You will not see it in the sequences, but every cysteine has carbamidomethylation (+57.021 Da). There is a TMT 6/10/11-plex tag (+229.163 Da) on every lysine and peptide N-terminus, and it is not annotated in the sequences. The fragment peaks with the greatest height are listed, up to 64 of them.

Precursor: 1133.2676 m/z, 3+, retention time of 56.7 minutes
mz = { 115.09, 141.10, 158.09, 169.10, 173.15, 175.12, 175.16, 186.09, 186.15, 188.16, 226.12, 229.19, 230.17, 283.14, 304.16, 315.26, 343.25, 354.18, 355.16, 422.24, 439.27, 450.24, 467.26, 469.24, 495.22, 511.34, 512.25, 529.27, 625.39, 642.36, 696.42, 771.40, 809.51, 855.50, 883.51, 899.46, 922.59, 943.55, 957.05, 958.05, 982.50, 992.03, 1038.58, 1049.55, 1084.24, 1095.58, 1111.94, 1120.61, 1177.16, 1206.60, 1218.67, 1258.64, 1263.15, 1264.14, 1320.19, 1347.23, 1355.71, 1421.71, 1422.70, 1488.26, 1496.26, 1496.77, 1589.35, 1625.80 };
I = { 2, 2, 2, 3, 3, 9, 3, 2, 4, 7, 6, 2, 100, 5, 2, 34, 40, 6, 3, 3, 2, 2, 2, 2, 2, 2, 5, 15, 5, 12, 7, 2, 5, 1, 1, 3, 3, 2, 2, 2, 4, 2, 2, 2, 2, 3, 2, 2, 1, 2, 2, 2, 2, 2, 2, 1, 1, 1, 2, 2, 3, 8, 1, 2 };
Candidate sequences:
* LPANALLGEENKGFYYLM(ox)QELPQER (99%)
Matched intensity: 80% | Taxon: Mus musculus | Neutral mass: 3396.781 Da | Order not shown by the fragments: P2-A3, G8-G13, Y16-M18, P22-Q23
Interpreted peaks:
141.10 internal PA-28
158.09 y1-17
169.10 internal PA
175.12 y1
186.09 internal AN
226.12 internal PQ
230.17 intact tag
283.14 internal PAN
304.16 y2
315.26 a1
343.25 b1
354.18 internal PANA
355.16 internal PQE
450.24 y7^2+
467.26 internal PANAL
511.34 b3
512.25 y4-17
529.27 y4
625.39 b4
642.36 y5
696.42 b5
771.40 y6
809.51 b6
883.51 b13^2+
899.46 y7
922.59 b7
957.05 b14^2+
982.50 y8-64
1038.58 b15^2+
1095.58 y9-64
1111.94 precursor-64^3+
1258.64 y10-64
1421.71 y11-64
1422.70 y11-64 isotope
1625.80 y13-64

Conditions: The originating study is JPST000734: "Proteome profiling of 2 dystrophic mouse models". Species: Mus musculus. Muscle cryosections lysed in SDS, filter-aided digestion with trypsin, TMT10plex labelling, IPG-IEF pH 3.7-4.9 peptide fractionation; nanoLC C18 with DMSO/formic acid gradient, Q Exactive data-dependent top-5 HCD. The sample: strain: C57BL/6 background; material: tibialis anterior muscle; health: mixed: healthy and Duchenne muscular dystrophy models; multiplexed genotypes: wild type, mdx, mdx52 (3 mice each); fraction: IEF fraction 52. The enzyme used for digestion was trypsin. Peptides were fragmented with HCD and the spectra were recorded on Q Exactive.